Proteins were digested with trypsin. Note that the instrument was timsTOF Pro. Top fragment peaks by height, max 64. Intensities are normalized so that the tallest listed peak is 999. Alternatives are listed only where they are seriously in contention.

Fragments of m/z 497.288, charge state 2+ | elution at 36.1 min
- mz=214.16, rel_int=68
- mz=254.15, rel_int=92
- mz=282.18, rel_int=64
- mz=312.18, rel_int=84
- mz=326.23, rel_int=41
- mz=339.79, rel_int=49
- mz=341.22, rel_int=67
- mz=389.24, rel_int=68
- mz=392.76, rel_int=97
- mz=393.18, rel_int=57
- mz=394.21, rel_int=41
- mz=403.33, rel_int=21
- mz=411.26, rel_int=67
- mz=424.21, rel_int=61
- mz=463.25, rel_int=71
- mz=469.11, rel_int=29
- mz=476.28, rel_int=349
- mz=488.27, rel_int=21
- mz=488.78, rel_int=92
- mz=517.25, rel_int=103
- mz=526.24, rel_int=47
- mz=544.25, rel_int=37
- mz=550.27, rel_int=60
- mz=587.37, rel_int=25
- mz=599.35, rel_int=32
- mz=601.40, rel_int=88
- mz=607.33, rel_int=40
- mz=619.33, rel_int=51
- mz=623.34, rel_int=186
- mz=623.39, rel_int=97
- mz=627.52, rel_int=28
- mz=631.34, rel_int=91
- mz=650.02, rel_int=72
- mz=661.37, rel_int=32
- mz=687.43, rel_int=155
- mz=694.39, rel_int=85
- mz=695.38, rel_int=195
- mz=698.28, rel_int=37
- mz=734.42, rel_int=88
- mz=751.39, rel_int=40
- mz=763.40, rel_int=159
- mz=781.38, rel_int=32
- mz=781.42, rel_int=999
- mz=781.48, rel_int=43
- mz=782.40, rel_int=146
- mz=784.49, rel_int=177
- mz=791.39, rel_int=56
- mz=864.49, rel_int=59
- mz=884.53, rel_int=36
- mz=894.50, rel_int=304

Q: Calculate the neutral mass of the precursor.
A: That works out to 992.561 Da: (m/z − 1.00728) × 2.

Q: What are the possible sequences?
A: VLSAFSLTR
Conf.: 99%

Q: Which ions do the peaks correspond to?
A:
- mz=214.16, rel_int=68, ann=?
- mz=254.15, rel_int=92, ann=?
- mz=282.18, rel_int=64, ann=b3-H2O
- mz=312.18, rel_int=84, ann=y5++
- mz=326.23, rel_int=41, ann=?
- mz=339.79, rel_int=49, ann=?
- mz=341.22, rel_int=67, ann=?
- mz=389.24, rel_int=68, ann=y3
- mz=392.76, rel_int=97, ann=?
- mz=393.18, rel_int=57, ann=int SAFS
- mz=394.21, rel_int=41, ann=?
- mz=403.33, rel_int=21, ann=?
- mz=411.26, rel_int=67, ann=?
- mz=424.21, rel_int=61, ann=?
- mz=463.25, rel_int=71, ann=?
- mz=469.11, rel_int=29, ann=?
- mz=476.28, rel_int=349, ann=y4
- mz=488.27, rel_int=21, ann=?
- mz=488.78, rel_int=92, ann=prec-NH3++
- mz=517.25, rel_int=103, ann=?
- mz=526.24, rel_int=47, ann=?
- mz=544.25, rel_int=37, ann=?
- mz=550.27, rel_int=60, ann=?
- mz=587.37, rel_int=25, ann=?
- mz=599.35, rel_int=32, ann=?
- mz=601.40, rel_int=88, ann=?
- mz=607.33, rel_int=40, ann=?
- mz=619.33, rel_int=51, ann=?
- mz=623.34, rel_int=186, ann=y5
- mz=623.39, rel_int=97, ann=?
- mz=627.52, rel_int=28, ann=?
- mz=631.34, rel_int=91, ann=?
- mz=650.02, rel_int=72, ann=?
- mz=661.37, rel_int=32, ann=?
- mz=687.43, rel_int=155, ann=?
- mz=694.39, rel_int=85, ann=y6
- mz=695.38, rel_int=195, ann=?
- mz=698.28, rel_int=37, ann=?
- mz=734.42, rel_int=88, ann=?
- mz=751.39, rel_int=40, ann=?
- mz=763.40, rel_int=159, ann=y7-H2O
- mz=781.38, rel_int=32, ann=?
- mz=781.42, rel_int=999, ann=y7
- mz=781.48, rel_int=43, ann=?
- mz=782.40, rel_int=146, ann=?
- mz=784.49, rel_int=177, ann=?
- mz=791.39, rel_int=56, ann=?
- mz=864.49, rel_int=59, ann=?
- mz=884.53, rel_int=36, ann=?
- mz=894.50, rel_int=304, ann=y8

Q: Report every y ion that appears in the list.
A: y3, y4, y5, y6, y7 and y8.